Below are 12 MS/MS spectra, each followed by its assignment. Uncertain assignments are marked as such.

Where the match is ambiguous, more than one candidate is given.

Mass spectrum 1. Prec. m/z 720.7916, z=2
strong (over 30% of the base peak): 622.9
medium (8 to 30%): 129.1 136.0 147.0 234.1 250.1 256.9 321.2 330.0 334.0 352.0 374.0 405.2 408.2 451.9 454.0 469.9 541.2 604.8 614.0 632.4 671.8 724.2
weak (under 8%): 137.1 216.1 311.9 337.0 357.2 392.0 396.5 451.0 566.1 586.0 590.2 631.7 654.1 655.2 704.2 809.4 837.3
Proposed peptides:
  RTVS(+79.97)DNS(+79.97)LSSSK - favoured
  RTVS(+79.97)DNSLS(+79.97)SSK - outside chance
  RT(+79.97)VSDNS(+79.97)LSSSK - outside chance
The doubt is over which residue is modified.
Annotated peaks under the best match: y2 (234.1) | precursor-H3PO4^2+ (671.8) | b5-H3PO4 (541.2) | y3 (321.2) | y4 (408.2) | y1 (147.0) | a1 or y1-H2O (129.1) | b6-H3PO4 (655.2) | y7-H3PO4 (704.2) | y2-H2O (216.1) | b3 (357.2) | y6-H3PO4 (590.2)

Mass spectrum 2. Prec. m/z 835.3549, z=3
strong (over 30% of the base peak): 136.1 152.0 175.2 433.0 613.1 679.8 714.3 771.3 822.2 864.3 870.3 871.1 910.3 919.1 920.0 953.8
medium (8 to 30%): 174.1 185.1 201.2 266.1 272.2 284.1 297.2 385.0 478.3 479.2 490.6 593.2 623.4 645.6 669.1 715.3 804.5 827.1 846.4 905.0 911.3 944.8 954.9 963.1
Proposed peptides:
  LSTTPS(+79.97)PTNS(+79.97)LHEDGVDDFRR - uncertain
  LSTT(+79.97)PSPTNS(+79.97)LHEDGVDDFRR - outside chance
  LST(+79.97)TPSPTNS(+79.97)LHEDGVDDFRR - outside chance
The doubt is over which residue is modified.
Annotated peaks under the best match: y15^2+ (919.1) | y14^2+ (871.1) | y1 (175.2) | y11^2+ (679.8) | b13-H3PO4^2+ or y12-H3PO4^2+ (714.3) | y7 (864.3) | b3-H2O (284.1) | y4 (593.2) | y3 (478.3) | y4^2+ (297.2) | y10^2+ (623.4) | y7-H2O (846.4) | b2 (201.2) | y16^3+ (669.1)

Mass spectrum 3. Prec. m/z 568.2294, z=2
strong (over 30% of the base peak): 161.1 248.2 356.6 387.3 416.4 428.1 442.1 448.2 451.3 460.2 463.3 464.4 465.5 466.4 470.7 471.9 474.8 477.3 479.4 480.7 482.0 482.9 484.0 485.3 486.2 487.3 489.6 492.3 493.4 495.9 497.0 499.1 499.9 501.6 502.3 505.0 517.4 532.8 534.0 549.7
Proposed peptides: no confident match

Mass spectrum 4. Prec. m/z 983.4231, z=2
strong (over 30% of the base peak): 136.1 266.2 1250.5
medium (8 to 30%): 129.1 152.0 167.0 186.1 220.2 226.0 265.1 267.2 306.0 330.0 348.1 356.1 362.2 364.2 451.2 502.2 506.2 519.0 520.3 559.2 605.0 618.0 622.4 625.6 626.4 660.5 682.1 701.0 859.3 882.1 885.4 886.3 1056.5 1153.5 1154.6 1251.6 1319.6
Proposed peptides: no reliable match

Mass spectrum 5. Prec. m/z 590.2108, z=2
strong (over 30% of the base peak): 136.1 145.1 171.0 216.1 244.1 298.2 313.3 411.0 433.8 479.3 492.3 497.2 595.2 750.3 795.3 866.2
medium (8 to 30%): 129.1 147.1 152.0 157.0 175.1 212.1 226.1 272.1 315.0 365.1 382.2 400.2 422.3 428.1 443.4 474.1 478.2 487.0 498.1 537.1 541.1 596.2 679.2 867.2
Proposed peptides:
  SGAAS(+79.97)MPSS(+79.97)PK - probable
Bonds covered: 6 of 10
Annotated peaks: y5 (595.2) | b3 (216.1) | b2 (145.1) | y2 (244.1) | y3 (411.0) | y8-H3PO4 (866.2) | y5-H3PO4 (497.2) | y5^2+ (298.2) | y8-H3PO4^2+ (433.8) | y3-H3PO4 (313.3) | y7-H3PO4 (795.3) | y2-H2O (226.1) | precursor-H3PO4^2+ (541.1) | y5 iso1 (596.2) | y1 (147.1) | y1-H2O (129.1) | y8-H3PO4 iso1 (867.2) | y4-H3PO4 (400.2)

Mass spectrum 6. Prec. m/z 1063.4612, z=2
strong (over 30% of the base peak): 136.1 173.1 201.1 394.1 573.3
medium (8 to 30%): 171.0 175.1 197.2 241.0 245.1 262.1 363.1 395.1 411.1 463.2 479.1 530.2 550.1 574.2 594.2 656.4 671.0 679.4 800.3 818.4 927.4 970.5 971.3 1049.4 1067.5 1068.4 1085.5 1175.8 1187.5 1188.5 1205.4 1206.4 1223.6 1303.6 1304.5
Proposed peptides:
  SIYDDISS(+79.97)PGLGST(+79.97)PLTSR - outside chance
  SIYDDIS(+79.97)S(+79.97)PGLGSTPLTSR - outside chance
  SIYDDIS(+79.97)SPGLGST(+79.97)PLTSR - outside chance
  SIYDDISS(+79.97)PGLGS(+79.97)TPLTSR - outside chance
The doubt is over which residue is modified.
Annotated peaks under the best match: y5 (573.3) | Y immonium (136.1) | b2 (201.1) | a2 (173.1) | y11-H3PO4 (1067.5) | y2 (262.1) | y8-H3PO4 (800.3) | y5 iso1 (574.2) | b12-H3PO4 (1187.5) | b4 (479.1) | b5 (594.2) | y10-H3PO4 (970.5) | y3 (363.1) | y6-H3PO4 (656.4) | y1 (175.1) | y2-NH3 (245.1) | y10-H3PO4 iso1 (971.3) | b12-H3PO4 iso1 (1188.5)

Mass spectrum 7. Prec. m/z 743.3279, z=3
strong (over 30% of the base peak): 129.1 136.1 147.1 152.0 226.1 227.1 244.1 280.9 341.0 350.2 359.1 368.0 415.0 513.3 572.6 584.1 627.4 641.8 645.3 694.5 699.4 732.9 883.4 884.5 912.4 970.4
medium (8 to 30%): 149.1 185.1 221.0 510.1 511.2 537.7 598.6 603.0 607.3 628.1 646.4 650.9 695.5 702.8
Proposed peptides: no confident match

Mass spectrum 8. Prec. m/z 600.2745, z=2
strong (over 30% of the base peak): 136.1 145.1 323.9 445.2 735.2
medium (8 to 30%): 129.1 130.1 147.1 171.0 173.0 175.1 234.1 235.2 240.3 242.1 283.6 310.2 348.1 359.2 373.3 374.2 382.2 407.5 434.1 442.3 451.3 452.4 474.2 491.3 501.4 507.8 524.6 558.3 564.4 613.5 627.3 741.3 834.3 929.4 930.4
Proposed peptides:
  TASTNS(+79.97)IAQAR - probable
Bonds covered: 4 of 10
Annotated peaks: y4 (445.2) | a2 (145.1) | y7-H3PO4 (741.3) | b2 (173.0) | y9-H3PO4 (929.4) | y6-H3PO4 (627.3) | y1 (175.1) | y5 (558.3) | y9-H3PO4 iso1 (930.4) | b3-H2O (242.1)

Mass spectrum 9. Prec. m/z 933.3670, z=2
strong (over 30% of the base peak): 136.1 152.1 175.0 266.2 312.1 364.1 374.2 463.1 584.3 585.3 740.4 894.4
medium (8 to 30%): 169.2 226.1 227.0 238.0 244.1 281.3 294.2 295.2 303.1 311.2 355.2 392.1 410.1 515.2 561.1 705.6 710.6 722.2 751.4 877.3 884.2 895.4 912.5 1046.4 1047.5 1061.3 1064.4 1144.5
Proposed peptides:
  QNS(+79.97)PVTS(+79.97)PGSS(+79.97)PLAQR - probable
  QNSPVT(+79.97)S(+79.97)PGSS(+79.97)PLAQR - outside chance
  QNS(+79.97)PVT(+79.97)SPGSS(+79.97)PLAQR - outside chance
The doubt is over which residue is modified.
Bonds covered: 7 of 15
Annotated peaks under the best match: y5 (584.3) | y3 (374.2) | y1 (175.0) | y5 iso1 (585.3) | y9-H3PO4 (894.4) | b3-H3PO4 (312.1) | y7-H3PO4 (740.4) | y2 (303.1) | b3-H2O (392.1) | b2-NH3 (226.1) | y8 (895.4) | b3 (410.1) | y8-H2O (877.3) | y6 (751.4)

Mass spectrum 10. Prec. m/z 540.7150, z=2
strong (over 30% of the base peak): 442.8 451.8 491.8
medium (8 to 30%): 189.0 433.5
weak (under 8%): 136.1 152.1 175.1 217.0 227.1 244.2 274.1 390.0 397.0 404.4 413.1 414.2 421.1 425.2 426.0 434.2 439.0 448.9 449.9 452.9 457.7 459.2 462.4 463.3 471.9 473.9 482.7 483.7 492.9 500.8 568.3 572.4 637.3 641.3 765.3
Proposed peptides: unknown

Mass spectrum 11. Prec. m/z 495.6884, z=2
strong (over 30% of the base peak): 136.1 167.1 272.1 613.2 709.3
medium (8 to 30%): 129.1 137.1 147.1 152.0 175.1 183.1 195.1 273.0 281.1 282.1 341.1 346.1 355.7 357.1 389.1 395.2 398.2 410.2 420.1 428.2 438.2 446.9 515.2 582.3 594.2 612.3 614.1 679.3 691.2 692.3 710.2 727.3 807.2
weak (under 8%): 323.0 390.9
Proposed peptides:
  LS(+79.97)PSSS(+79.97)PR - probable
Bonds covered: 4 of 7
Annotated peaks: y2 (272.1) | y5 (613.2) | y6-H3PO4 (612.3) | y5-H3PO4 (515.2) | y6 (710.2) | b2-H3PO4 (183.1) | y6^2+ (355.7) | y1 (175.1) | b2 (281.1) | y3-H3PO4 (341.1) | y5 iso1 (614.1) | y4-H3PO4 (428.2)

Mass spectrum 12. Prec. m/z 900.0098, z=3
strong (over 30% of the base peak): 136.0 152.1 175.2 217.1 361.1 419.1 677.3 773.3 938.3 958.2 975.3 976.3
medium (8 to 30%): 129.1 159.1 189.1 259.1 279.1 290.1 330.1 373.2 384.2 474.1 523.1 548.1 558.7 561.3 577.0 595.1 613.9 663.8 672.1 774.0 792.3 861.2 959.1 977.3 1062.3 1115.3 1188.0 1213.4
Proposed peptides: no confident match

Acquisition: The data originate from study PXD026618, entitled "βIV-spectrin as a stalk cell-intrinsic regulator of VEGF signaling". This one is from Mus musculus. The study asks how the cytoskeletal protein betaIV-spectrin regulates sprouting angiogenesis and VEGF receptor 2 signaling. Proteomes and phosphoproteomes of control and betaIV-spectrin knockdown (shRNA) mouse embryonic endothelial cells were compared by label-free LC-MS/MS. MS/MS acquired on Orbitrap Fusion Lumos. The fragment scans are low resolution (about ±0.5 m/z).